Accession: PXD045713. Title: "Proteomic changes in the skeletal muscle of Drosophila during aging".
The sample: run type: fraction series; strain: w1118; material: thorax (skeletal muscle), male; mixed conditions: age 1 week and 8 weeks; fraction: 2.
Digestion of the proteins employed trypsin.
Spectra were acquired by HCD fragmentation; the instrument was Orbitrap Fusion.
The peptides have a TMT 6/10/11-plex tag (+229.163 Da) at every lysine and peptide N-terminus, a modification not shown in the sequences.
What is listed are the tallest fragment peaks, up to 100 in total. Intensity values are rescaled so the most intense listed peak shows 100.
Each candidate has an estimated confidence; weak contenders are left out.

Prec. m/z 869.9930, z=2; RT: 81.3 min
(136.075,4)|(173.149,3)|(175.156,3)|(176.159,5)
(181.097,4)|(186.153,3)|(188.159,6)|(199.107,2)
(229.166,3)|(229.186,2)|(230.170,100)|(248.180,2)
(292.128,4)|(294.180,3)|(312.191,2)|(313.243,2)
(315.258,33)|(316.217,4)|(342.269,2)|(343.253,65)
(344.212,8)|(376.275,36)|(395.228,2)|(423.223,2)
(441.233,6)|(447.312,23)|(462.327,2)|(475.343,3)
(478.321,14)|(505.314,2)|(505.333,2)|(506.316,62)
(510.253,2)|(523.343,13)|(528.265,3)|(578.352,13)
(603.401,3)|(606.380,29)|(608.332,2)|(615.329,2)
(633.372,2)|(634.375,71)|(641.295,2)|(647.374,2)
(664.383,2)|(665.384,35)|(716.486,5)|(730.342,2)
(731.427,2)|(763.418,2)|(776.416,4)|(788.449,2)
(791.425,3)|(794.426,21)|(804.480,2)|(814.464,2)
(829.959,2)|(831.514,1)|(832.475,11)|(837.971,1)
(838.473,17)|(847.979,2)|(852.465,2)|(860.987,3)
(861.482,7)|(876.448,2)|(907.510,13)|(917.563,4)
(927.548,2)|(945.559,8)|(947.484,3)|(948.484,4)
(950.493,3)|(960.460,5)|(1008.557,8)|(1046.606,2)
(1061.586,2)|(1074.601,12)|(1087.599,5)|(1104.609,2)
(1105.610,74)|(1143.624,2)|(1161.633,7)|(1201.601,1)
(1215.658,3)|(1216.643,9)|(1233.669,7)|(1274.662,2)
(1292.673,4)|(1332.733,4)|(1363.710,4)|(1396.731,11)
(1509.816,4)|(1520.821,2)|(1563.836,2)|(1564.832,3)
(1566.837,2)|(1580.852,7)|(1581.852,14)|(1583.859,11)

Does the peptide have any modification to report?
No.

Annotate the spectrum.
y1 (376.275) | y2 (447.312) | y3 (578.352) | y4 (665.384) | y5 (794.426) | y6 (907.510) | y7 (1008.557) | y8 (1105.610) | y9 (1233.669) | y10 (1396.731) | b1 (343.253) | b2 (506.316) | b3 (634.375) | b4 (731.427) | b5 (832.475) | b6 (945.559) | b7 (1074.601) | b8 (1161.633) | b9 (1292.673) | b10 (1363.710) | y4-H2O (647.374) | y5-H2O (776.416) | y8-H2O (1087.599) | y9-H2O (1215.658) | y9-NH3 (1216.643) | y9-H2O++ (608.332) | b5-H2O (814.464) | b6-H2O (927.548) | b8-H2O (1143.624) | b9-H2O (1274.662) | a1 (315.258) | a2 (478.321) | a3 (606.380) | a5 (804.480) | a6 (917.563) | a7 (1046.606) | prec-H2O++ (860.987) | prec-NH3++ (861.482) | internal PT-H2O (181.097) | internal PT (199.107) | internal YQ (292.128) | internal PTL-H2O (294.180) | internal PTL (312.191) | internal PTLE (441.233) | internal PTLES (528.265) | imm. Y (136.075) | cleaved tag (230.170)

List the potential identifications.
LYQPTLESMAK (near certain, 99%)

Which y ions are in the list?
y1, y2, y3, y4, y5, y6, y7, y8, y9 and y10.

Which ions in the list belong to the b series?
b1, b2, b3, b4, b5, b6, b7, b8, b9 and b10.

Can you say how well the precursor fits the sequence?
The computed m/z is 869.9943; the error is therefore -1.5 ppm.

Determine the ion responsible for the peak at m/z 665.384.
The peak at m/z 665.384 is assigned to y4, which represents the last 4 residues (SMAK), charge 1+.